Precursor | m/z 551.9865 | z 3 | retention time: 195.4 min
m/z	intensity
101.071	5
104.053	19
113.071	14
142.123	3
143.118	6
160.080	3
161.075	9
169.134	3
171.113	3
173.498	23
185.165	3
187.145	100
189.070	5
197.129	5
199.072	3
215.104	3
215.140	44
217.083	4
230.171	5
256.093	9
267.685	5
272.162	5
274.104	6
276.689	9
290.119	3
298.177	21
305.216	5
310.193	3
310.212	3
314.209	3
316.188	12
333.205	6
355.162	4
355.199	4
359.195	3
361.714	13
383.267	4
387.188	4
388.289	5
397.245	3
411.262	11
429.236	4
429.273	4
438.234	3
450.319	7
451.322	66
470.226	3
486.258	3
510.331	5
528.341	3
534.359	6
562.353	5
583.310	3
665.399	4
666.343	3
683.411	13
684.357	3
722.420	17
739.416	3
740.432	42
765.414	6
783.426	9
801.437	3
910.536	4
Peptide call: TLTIVDTGIGMTK(tmtpro)
Match probability: 50%
Next best: TLTLVDTGIGMTK(tmtpro) [50%]
The sequence fits with Ile and with Leu.
Matched peaks, assuming the first: {"104.05": "immonium M", "143.12": "internal-GI-CO", "161.08": "internal-GM-CO", "171.11": "internal-GI", "187.15": "a2+", "189.07": "internal-GM", "197.13": "b2-H2O+", "199.07": "internal-DT-H2O", "215.10": "internal-VD", "215.14": "b2+", "217.08": "internal-DT", "256.09": "internal-DTG-H2O", "267.69": "y2-H2O++", "272.16": "internal-TGI", "274.10": "internal-DTG", "276.69": "y2++", "290.12": "internal-GMT", "298.18": "b3-H2O+", "305.22": "tag ion", "314.21": "internal-TIV", "316.19": "b3+", "333.21": "y3-H2O++", "361.71": "y4-H2O++", "387.19": "internal-DTGI", "411.26": "b4-H2O+", "429.24": "internal-TIVD", "429.27": "b4+", "451.32": "y1+", "510.33": "b5-H2O+", "528.34": "b5+", "534.36": "y2-H2O+", "665.40": "y3-H2O+", "683.41": "y3+", "722.42": "y4-H2O+", "740.43": "y4+", "783.43": "b8-H2O+", "801.44": "b8+", "910.54": "y6+"}

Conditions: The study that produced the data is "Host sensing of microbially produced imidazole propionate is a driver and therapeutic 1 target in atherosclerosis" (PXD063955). Organism: Mus musculus. The proteins were cleaved with trypsin. Note that the data were acquired on Orbitrap Fusion with HCD fragmentation.